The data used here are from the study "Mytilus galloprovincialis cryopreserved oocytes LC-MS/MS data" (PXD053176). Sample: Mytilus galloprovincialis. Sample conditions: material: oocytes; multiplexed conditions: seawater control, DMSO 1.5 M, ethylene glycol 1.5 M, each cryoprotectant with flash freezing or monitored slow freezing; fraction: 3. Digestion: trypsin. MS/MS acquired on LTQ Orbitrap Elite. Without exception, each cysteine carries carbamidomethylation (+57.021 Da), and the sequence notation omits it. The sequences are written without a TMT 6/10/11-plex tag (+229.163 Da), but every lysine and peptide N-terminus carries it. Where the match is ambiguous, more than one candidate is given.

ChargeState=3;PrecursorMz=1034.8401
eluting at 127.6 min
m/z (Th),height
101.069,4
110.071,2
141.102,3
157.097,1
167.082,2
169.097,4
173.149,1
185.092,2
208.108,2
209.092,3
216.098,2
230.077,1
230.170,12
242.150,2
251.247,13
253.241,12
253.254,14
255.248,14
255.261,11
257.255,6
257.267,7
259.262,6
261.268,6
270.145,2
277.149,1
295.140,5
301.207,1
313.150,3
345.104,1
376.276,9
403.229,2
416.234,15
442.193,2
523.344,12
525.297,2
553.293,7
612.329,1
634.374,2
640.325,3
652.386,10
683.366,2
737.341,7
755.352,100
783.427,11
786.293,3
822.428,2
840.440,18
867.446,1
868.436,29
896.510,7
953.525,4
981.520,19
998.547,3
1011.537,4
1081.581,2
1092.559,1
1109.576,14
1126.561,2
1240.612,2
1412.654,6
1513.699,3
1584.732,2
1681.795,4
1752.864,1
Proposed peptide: ADHSDIIQPSQPATGDNDDLMEFK, firm
Modifications: only the fixed ones
Chemical formula: C127[13C]8H210N32[15N]2O47S
Theoretical neutral mass: 3101.5017 Da
Cleavages seen: 20 of 23
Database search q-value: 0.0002
From protein: EF-hand domain-containing protein (MGAL_10B079680, A0A8B6CJY1)
Position in protein: 301-324
Neutral mass: 3101.498 Da
Residues whose order the peaks leave open: P9-Q11, G15-D16
Matched peaks:
101.069: imm Q
110.071: imm H
141.102: internal PA-CO
157.097: internal PS-CO
167.082: internal PS-H2O
169.097: internal PA
185.092: internal PS
216.098: internal SQ
230.077: internal DN
230.170: whole tag
242.150: internal IQ
270.145: internal PAT
277.149: b3++
295.140: internal QPS-H2O
301.207: b1
313.150: internal QPS
345.104: internal DND
376.276: y1
416.234: b2
442.193: internal PATGD
523.344: y2
525.297: a3
553.293: b3
612.329: a4
634.374: y3-H2O
640.325: b4
652.386: y3
737.341: b5-H2O
755.352: b5
783.427: y4
840.440: a6
868.436: b6
896.510: y5
953.525: a7
981.520: b7
1011.537: y6
1081.581: a8
1092.559: b8-NH3
1109.576: b8
1126.561: y7
1240.612: y8
1412.654: y10
1513.699: y11
1584.732: y12
1681.795: y13